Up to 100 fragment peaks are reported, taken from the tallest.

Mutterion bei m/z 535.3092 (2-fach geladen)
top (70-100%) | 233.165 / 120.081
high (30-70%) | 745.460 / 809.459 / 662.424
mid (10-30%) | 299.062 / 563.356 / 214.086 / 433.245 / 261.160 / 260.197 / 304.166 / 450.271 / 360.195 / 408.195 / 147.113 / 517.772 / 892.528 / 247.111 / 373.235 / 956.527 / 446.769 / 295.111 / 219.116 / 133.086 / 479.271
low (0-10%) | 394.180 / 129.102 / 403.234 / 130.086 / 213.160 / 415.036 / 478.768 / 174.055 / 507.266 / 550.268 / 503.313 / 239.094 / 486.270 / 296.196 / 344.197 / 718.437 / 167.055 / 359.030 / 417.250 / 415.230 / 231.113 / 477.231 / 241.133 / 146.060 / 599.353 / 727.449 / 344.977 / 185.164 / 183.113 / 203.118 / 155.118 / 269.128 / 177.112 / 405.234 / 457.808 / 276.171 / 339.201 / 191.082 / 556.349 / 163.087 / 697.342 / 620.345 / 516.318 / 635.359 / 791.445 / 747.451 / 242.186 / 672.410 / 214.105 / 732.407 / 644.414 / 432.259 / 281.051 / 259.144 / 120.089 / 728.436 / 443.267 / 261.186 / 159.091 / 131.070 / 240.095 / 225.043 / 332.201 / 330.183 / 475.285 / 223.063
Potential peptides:
- LFM(ox)VLW(kyn)LK 90%
Modified residues: oxidation on M3 and oxidation to kynurenine on W6
Error: -0.3 ppm
Matched intensity: 77%
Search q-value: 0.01
Protein match: Chloride intracellular channel protein 1 (CLIC1, O00299)
Species: Homo sapiens
Measured neutral mass: 1068.604 Da
Matched peaks: {"imm(F)": 120.081, "y1-H2O": 129.102, "y1-NH3": 130.086, "y1": 147.113, "imm(W)": 159.091, "int(VL-CO)": 185.164, "int(VL)": 213.160, "int(M(ox)V-CO)": 219.116, "a2": 233.165, "y2-H2O": 242.186, "int(M(ox)V)": 247.111, "y2": 260.197, "b2": 261.160, "int(LW(kyn)-CO)": 276.171, "int(FM(ox))": 295.111, "int(LW(kyn))": 304.166, "b3-CH4SO": 344.197, "int(M(ox)VL)": 360.195, "y6-CH4SO++": 373.235, "int(FM(ox)V)": 394.180, "int(VLW(kyn))": 403.234, "y6++": 405.234, "b3": 408.195, "int(LW(kyn)L)": 417.250, "y3-H2O": 432.259, "y3-NH3": 433.245, "b4-CH4SO": 443.267, "y7-CH4SO++": 446.769, "y3": 450.271, "y7++": 478.768, "a4": 479.271, "precursor-CH4SO++": 503.313, "b4": 507.266, "int(VLW(kyn)L)": 516.318, "int(M(ox)VLW(kyn))": 550.268, "b5-CH4SO": 556.349, "y4": 563.356, "b5": 620.345, "y5": 662.424, "y6-CH4SO": 745.460, "y6": 809.459, "y7-CH4SO": 892.528, "y7": 956.527}

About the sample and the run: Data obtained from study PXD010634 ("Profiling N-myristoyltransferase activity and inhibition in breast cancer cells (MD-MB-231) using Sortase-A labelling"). Species sampled: Homo sapiens. Sample conditions: strain: MDA-MB-231; material: cell lysate; treatment: IMP-1088 (NMT inhibitor); dose: 100 nM; time: 24 h; medium: low-glucose DMEM with 10% FBS; extract: no SrtA control, biotin peptide enrichment. Protease for the digest: trypsin. MS/MS on Q Exactive, fragmentation by HCD.